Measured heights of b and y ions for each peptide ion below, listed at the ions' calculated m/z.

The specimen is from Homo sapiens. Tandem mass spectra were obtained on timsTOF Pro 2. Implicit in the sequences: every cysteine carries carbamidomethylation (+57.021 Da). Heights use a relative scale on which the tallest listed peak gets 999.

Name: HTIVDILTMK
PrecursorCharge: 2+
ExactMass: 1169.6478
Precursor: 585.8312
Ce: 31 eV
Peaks
566.2933	999 = b5,
239.1139	483 = b2,
379.2010	381 = y3,
352.1979	290 = b3,
932.5485	258 = y8,
492.2850	231 = y4,
679.3774	226 = b6,
720.3961	150 = y6,
1024.5496	150 = b9,
278.1533	140 = y2,
1033.5962	140 = y9,
819.4645	118 = y7,
792.4614	113 = b7,
893.5091	107 = b8,
605.3691	59 = y5

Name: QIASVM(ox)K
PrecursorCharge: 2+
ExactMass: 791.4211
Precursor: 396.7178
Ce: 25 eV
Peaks
551.2858	999 = y5,
393.2166	961 = y3,
480.2487	659 = y4,
294.1482	613 = y2,
313.1870	434 = b3,
664.3698	349 = y6,
400.2191	94 = b4

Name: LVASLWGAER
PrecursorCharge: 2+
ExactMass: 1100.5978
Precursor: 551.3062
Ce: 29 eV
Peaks
889.4526	999 = y8,
618.2994	581 = y5,
818.4155	307 = y7,
375.1987	284 = y3,
432.2201	250 = y4,
213.1598	180 = b2,
731.3835	144 = y6,
988.5211	117 = y9,
284.1969	94 = b3,
371.2289	94 = b4,
304.1616	80 = y2,
484.3130	40 = b5

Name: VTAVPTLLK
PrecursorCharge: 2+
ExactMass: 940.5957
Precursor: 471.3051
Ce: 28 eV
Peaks
571.3813	999 = y5,
741.4869	478 = y7,
670.4498	296 = y6,
842.5346	295 = y8,
373.2809	109 = y3,
474.3286	100 = y4,
272.1605	90 = b3,
260.1969	33 = y2,
201.1234	17 = b2,
569.3293	14 = b6,
371.2289	13 = b4,
682.4134	8 = b7

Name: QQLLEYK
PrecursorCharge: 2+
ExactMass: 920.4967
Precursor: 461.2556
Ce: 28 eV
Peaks
310.1761	999 = y2,
439.2187	973 = y3,
552.3028	769 = y4,
370.2085	575 = b3,
665.3868	495 = y5,
793.4454	283 = y6,
257.1244	239 = b2,
612.3351	212 = b5